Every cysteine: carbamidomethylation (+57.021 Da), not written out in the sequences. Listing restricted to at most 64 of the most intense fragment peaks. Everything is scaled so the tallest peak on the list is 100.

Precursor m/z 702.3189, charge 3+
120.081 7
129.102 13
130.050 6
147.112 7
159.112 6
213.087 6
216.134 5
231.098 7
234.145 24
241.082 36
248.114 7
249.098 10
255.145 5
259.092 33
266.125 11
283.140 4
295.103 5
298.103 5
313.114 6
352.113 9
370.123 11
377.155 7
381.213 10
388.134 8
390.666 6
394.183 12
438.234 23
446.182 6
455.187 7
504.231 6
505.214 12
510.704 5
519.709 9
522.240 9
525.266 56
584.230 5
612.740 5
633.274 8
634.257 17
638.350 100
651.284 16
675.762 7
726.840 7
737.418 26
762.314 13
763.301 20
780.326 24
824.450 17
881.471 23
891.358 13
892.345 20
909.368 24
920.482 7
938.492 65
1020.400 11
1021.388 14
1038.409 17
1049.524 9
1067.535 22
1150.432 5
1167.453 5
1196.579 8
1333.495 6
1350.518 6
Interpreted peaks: {"147.112": "y1", "234.145": "y2", "381.213": "y3", "438.234": "y4", "525.266": "y5", "638.350": "y6", "737.418": "y7", "824.450": "y8", "881.471": "y9", "938.492": "y10", "1067.535": "y11", "1196.579": "y12", "266.125": "b2", "394.183": "b3", "522.240": "b4", "651.284": "b5", "780.326": "b6", "390.666": "b6 2+", "909.368": "b7", "455.187": "b7 2+", "1038.409": "b8", "519.709": "b8 2+", "1167.453": "b9", "584.230": "b9 2+", "612.740": "b10 2+", "129.102": "y1-H2O", "216.134": "y2-H2O", "920.482": "y10-H2O", "1049.524": "y11-H2O", "248.114": "b2-H2O", "249.098": "b2-NH3", "377.155": "b3-NH3", "504.231": "b4-H2O", "505.214": "b4-NH3", "633.274": "b5-H2O", "634.257": "b5-NH3", "762.314": "b6-H2O", "763.301": "b6-NH3", "891.358": "b7-H2O", "892.345": "b7-NH3", "446.182": "b7-H2O 2+", "1020.400": "b8-H2O", "1021.388": "b8-NH3", "510.704": "b8-H2O 2+", "1150.432": "b9-NH3", "1350.518": "b12-H2O", "675.762": "b12-H2O 2+", "231.098": "int EE-CO", "241.082": "int EE-H2O", "259.092": "int EE", "370.123": "int EEE-H2O", "388.134": "int EEE", "120.081": "F immonium"}
Leading candidate: QHQQEEEEEGGSVLSGFSK (high)
Chemical formula: C87H133N25O36; Calculated mass: 2103.9345 Da; Error: +0.2 ppm; Cleavages seen: 17 of 18; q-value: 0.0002; Species: Glycine max; Precursor neutral mass: 2103.935 Da; Cleavage: one end was not made by the enzyme; Order taken from the database: Q1-H2

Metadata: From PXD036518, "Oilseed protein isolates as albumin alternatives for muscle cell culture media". Recorded for this sample: organism: Glycine max; material: soybean protein isolate; extract: alkaline extraction, acid precipitation, soluble at pH 7.2, ultrafiltration 3 kDa. Peptides were produced with trypsin as the protease. Run on Orbitrap Exploris 480, fragmented with HCD.